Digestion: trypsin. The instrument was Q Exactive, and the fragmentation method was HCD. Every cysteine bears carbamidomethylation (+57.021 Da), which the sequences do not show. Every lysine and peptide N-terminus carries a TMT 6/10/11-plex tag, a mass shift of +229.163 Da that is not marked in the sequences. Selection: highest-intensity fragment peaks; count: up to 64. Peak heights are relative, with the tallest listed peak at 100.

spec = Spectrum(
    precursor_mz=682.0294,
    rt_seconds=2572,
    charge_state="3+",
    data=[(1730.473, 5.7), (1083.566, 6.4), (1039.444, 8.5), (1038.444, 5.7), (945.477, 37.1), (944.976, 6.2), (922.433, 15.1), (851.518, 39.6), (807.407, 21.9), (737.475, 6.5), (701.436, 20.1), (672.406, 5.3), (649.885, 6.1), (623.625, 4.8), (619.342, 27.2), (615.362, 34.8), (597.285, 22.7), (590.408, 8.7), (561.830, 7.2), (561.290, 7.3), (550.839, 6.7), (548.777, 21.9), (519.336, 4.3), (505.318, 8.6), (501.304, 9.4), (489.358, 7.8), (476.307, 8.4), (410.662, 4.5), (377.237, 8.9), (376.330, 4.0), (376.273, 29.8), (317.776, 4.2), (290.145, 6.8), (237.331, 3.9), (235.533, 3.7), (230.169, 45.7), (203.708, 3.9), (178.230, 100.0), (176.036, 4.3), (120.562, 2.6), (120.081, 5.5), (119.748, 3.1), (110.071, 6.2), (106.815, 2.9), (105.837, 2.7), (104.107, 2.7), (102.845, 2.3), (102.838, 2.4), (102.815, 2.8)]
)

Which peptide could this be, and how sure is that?
FVSEDDRN[Deamidated]NFTLK 0.98

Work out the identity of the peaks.
cleaved tag 230.169 | y5 851.518 | y1 376.273 | y8²⁺ 619.342 | b8²⁺ 597.285 | b5 807.407 | b6 922.433 | b1 377.237 | y3 590.408 | b2 476.307 | y2 489.358 | y7²⁺ 561.830 | y4 737.475 | Imm-F 120.081

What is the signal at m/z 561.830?
The peak at m/z 561.830 is y7²⁺: the last 7 residues (RNNFTLK), charge 2+.

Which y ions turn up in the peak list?
y1, y2, y3, y4, y5, y7 and y8.

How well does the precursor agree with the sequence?
Since the calculated m/z is 682.0299, the error works out to -0.7 ppm.